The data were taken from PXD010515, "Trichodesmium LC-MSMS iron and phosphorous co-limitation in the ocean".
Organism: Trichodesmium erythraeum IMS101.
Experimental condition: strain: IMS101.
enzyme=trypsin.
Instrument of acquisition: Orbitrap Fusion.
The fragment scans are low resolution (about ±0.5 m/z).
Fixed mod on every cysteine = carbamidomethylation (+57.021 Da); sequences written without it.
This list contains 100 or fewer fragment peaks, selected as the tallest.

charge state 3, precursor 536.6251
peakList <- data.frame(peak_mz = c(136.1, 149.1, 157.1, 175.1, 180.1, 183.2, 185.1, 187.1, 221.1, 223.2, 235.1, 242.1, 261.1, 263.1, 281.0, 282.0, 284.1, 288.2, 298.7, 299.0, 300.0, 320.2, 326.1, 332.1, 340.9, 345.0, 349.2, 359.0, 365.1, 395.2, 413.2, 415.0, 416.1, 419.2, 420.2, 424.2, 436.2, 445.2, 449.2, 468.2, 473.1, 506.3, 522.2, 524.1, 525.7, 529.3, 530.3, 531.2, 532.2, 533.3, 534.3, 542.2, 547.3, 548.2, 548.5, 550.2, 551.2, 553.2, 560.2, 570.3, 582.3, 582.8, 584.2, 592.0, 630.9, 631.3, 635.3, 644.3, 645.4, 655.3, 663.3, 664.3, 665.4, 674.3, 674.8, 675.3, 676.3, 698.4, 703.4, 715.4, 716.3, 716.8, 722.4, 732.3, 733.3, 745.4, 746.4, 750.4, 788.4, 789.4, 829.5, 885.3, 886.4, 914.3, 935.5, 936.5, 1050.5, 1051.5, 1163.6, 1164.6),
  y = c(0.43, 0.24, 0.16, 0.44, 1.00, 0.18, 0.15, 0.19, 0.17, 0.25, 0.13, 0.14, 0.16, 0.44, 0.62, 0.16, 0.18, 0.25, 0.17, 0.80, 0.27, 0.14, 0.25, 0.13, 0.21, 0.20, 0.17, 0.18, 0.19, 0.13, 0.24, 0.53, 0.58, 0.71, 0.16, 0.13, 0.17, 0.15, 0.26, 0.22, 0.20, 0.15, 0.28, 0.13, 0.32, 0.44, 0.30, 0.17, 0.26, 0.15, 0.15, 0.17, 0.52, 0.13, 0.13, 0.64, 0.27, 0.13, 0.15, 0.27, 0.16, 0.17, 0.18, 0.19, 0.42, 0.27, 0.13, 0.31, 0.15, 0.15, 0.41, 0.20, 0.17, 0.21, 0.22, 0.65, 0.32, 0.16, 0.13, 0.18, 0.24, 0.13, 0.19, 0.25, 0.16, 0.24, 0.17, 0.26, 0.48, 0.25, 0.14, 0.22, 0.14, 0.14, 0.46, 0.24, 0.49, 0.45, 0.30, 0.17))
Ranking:
- IM[+15.9949]SPLDFLQKPFR: 0.99
Modifications: oxidation on M2 | Elemental formula: C75H118N18O19S | Calculated monoisotopic mass: 1606.8541 Da | Explained intensity: 30% | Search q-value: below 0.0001 | Organism: Trichodesmium erythraeum
Fragment annotation: 157.1 is y1-H2O, 175.1 is y1, 261.1 is b2, 395.2 is y6++, 419.2 is y3, 420.2 is y3 13C, 445.2 is b4, 468.2 is y7++, 525.7 is y8++, 529.3 is y4-H2O, 547.3 is y4, 548.2 is y4 13C, 582.8 is y9++, 630.9 is y10++, 655.3 is b6-H2O, 674.8 is y11++, 675.3 is y5, 676.3 is y5 13C, 788.4 is y6, 789.4 is y6 13C, 935.5 is y7, 936.5 is y7 13C, 1050.5 is y8, 1163.6 is y9, 1164.6 is y9 13C